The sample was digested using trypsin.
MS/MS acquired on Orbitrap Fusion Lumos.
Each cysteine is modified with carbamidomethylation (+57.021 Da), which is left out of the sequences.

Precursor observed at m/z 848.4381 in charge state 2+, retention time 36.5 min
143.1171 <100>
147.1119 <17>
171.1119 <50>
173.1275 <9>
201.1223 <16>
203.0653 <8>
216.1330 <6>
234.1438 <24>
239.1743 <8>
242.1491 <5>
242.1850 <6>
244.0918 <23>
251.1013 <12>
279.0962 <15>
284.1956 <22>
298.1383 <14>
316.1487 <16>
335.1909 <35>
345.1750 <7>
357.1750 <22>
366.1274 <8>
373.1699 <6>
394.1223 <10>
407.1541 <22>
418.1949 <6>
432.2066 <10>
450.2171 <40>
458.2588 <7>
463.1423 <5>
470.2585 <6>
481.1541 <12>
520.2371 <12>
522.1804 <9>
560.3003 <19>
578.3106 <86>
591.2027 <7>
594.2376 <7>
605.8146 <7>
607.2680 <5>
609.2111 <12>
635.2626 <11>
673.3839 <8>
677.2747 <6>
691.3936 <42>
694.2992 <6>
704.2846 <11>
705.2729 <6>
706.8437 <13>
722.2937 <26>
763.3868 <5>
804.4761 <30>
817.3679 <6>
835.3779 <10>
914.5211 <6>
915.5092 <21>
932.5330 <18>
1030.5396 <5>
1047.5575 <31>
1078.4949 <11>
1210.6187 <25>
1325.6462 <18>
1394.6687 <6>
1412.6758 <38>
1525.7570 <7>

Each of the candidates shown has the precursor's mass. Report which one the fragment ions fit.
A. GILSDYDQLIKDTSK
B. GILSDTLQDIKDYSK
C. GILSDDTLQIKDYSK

Result: A, GILSDYDQLIKDTSK. For the b and y ions, the match counts are 18 for A, 11 for B and 11 for C.

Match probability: 0.99
Annotation: 143.1171 a2+ | 147.1119 y1+ | 171.1119 b2+ | 173.1275 internal LS-CO | 201.1223 internal LS | 203.0653 internal SD | 216.1330 y2-H2O+ | 234.1438 y2+ | 242.1491 internal QL | 242.1850 internal IK | 244.0918 internal DQ | 251.1013 internal DY-CO | 279.0962 internal DY | 284.1956 b3+ | 298.1383 internal LSD-H2O | 316.1487 internal LSD | 335.1909 y3+ | 345.1750 internal KDT | 357.1750 internal DQL | 366.1274 internal SDY | 394.1223 internal DYD | 407.1541 internal YDQ | 432.2066 y4-H2O+ | 450.2171 y4+ | 458.2588 y8-NH3++ | 470.2585 internal DQLI | 481.1541 internal SDYD | 520.2371 internal YDQL | 522.1804 internal DYDQ | 560.3003 y5-H2O+ | 578.3106 y5+ | 605.8146 y10++ | 673.3839 y6-H2O+ | 691.3936 y6+ | 706.8437 y12++ | 763.3868 y13++ | 804.4761 y7+ | 914.5211 y8-H2O+ | 915.5092 y8-NH3+ | 932.5330 y8+ | 1030.5396 y9-NH3+ | 1047.5575 y9+ | 1210.6187 y10+ | 1325.6462 y11+ | 1394.6687 y12-H2O+ | 1412.6758 y12+ | 1525.7570 y13+